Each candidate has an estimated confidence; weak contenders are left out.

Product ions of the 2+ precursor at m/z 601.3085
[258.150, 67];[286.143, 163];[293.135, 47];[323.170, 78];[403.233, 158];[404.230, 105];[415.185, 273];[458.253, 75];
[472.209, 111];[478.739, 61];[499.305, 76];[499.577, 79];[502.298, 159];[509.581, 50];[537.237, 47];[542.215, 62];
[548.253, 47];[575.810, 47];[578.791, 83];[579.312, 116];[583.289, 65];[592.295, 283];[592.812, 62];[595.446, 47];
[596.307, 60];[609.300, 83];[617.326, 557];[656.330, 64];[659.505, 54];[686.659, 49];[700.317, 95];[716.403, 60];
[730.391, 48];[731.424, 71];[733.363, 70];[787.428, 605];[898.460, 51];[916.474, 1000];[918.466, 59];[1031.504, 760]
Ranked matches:
1. (+57.02)-IDEGIDVVER (good)
Modifications: carbamidomethylation on the N-terminus
Elemental formula: C50H84N14O20
Monoisotopic mass: 1200.5986 Da
Precursor error: +3.2 ppm
Share of listed intensity explained: 71%
Bond coverage: 8 of 9
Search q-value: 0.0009
Order not shown by the fragments: E9-R10
Peak annotations:
* 403.233 = y3
* 502.298 = y4
* 617.326 = y5
* 787.428 = y7
* 916.474 = y8
* 1031.504 = y9
* 286.143 = b2
* 415.185 = b3
* 472.209 = b4
* 700.317 = b6
* 898.460 = b8
* 258.150 = a2
* 592.295 = precursor-H2O++

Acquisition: Cleaved with trypsin. These spectra were measured on timsTOF Pro.